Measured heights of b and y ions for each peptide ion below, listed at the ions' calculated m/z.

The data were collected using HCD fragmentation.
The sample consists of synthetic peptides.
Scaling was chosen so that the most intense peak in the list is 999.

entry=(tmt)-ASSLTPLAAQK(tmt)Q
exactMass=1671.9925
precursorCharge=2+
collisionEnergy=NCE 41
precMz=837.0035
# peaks
(301.207 569) <b1>
(388.239 450) <b2>
(475.271 999) <b3>
(504.334 420) <y2>
(588.355 779) <b4>
(632.393 270) <y3>
(643.388 30) <y10++>
(689.403 829) <b5>
(703.430 330) <y4>
(763.969 50) <b11++>
(774.467 290) <y5>
(786.456 30) <b6>
(887.551 70) <y6>
(899.540 210) <b7>
(970.577 160) <b8>
(984.604 490) <y7>
(1041.614 120) <b9>
(1085.652 90) <y8>
(1169.673 40) <b10>
(1198.736 30) <y9>
(1285.768 20) <y10>
(1372.800 30) <y11>
END

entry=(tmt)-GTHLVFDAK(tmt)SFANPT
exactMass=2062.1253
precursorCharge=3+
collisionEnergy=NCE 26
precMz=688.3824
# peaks
(217.118 709) <y2>
(263.153 80) <b3++>
(319.695 240) <b4++>
(331.161 110) <y3>
(369.229 240) <b5++>
(402.198 10) <y4>
(442.763 70) <b6++>
(500.277 150) <b7++>
(525.298 100) <b3>
(535.795 40) <b8++>
(636.299 20) <y6>
(638.382 50) <b4>
(714.424 240) <b9++>
(737.451 40) <b5>
(757.940 90) <b10++>
(831.474 130) <b11++>
(866.993 370) <b12++>
(884.519 10) <b6>
(924.014 999) <b13++>
(993.557 30) <y7>
(999.546 30) <b7>
(1064.594 10) <y8>
(1179.621 30) <y9>
(1326.689 40) <y10>
(1425.758 10) <y11>
END

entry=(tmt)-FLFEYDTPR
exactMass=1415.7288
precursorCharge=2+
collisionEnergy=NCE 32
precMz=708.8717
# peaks
(175.119 90) <y1>
(272.172 110) <y2>
(373.219 699) <y3>
(377.239 210) <b1>
(488.246 20) <y4>
(490.323 180) <b2>
(637.391 120) <b3>
(651.310 160) <y5>
(766.434 310) <b4>
(780.352 60) <y6>
(927.421 170) <y7>
(929.497 90) <b5>
(1040.505 210) <y8>
(1044.524 999) <b6>
(1145.572 180) <b7>
(1242.624 40) <b8>
END

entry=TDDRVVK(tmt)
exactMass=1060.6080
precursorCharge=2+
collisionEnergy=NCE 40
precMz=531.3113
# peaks
(217.082 60) <b2>
(332.109 30) <b3>
(365.760 539) <y4++>
(376.276 370) <y1>
(423.274 999) <y5++>
(475.344 330) <y2>
(480.787 20) <y6++>
(488.210 70) <b4>
(574.413 210) <y3>
(587.278 30) <b5>
(686.347 20) <b6>
END